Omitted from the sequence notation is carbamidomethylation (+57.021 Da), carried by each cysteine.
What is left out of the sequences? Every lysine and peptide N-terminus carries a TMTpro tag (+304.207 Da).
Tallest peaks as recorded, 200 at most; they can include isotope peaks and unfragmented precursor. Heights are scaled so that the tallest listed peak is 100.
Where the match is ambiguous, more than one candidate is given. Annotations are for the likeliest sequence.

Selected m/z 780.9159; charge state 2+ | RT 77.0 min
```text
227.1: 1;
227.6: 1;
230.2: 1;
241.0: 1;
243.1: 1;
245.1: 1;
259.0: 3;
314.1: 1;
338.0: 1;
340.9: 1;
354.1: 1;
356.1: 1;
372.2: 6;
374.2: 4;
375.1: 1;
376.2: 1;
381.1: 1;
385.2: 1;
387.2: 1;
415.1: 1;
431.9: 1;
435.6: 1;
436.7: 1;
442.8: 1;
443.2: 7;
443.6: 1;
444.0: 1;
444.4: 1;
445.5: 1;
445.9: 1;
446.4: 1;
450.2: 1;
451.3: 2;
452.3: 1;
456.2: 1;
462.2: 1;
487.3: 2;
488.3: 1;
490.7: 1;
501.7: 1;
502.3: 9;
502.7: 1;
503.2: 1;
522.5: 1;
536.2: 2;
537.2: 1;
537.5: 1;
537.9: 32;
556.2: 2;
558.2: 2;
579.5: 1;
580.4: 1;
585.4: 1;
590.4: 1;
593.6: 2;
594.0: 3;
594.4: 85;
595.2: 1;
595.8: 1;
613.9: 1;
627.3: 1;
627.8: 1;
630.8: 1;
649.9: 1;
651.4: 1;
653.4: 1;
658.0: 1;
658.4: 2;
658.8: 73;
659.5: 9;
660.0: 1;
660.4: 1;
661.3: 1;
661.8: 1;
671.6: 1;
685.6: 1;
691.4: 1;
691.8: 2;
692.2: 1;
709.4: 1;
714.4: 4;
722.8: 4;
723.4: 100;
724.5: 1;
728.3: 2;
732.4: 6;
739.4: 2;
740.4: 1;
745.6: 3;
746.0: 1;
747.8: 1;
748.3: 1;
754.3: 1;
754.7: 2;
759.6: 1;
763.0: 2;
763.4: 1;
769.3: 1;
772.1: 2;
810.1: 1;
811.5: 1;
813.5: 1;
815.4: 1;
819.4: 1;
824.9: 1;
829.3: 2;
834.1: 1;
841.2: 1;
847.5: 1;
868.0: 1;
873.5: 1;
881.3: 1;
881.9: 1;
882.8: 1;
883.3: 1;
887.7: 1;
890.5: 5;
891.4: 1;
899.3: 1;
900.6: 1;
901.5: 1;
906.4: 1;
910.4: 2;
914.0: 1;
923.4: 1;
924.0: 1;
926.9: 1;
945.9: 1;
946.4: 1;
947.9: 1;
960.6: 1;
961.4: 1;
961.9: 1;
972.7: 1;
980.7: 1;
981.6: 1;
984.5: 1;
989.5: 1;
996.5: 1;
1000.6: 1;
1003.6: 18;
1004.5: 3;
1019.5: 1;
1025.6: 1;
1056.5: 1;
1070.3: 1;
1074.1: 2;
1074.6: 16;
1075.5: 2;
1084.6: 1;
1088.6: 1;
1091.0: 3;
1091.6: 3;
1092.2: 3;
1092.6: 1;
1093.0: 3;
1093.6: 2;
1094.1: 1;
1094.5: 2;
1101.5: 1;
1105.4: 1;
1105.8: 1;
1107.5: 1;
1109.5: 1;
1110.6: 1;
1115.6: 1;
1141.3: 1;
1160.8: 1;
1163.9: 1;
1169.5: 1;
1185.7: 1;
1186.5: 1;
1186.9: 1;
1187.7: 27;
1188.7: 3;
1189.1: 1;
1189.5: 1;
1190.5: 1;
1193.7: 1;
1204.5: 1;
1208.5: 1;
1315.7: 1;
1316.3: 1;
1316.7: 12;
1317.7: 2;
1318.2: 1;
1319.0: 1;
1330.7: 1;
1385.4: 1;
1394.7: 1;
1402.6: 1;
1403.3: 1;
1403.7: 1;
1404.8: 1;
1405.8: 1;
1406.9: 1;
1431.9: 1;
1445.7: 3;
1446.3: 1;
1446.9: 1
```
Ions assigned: 374.2 y3+, 375.1 y3+ isotope, 714.4 b4-H2O+, 732.4 b4+, 890.5 b6+, 891.4 b6+ isotope, 1003.6 b7+, 1004.5 b7+ isotope, 1074.6 b8+, 1075.5 b8+ isotope, 1187.7 b9+, 1188.7 b9+ isotope, 1316.7 b10+, 1317.7 b10+ isotope, 1445.7 b11+
Ranking:
- ACPVSAIAIEEP (prob. 99%)
Elemental formula: C62[13C]7H114N14[15N]2O22S; Monoisotopic mass: 1559.8190 Da; Precursor error: -1.1 ppm; Cleavages seen: 7 of 11; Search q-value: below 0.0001; Protein's organism: Streptomyces formicae; Observed mass: 1559.817 Da; Order not shown by the fragments: A1-V4, S5-A6

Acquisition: The biological source of the sample is Streptomyces formicae. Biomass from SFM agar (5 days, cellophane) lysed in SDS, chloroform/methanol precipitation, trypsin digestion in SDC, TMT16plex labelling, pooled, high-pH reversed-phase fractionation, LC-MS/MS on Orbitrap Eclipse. Sample details: material: whole-cell biomass; medium: SFM agar; time: 5 days growth. The protease here was trypsin. Instrument and fragmentation method: Orbitrap Eclipse, CID. Fragment tolerance: 0.5 m/z.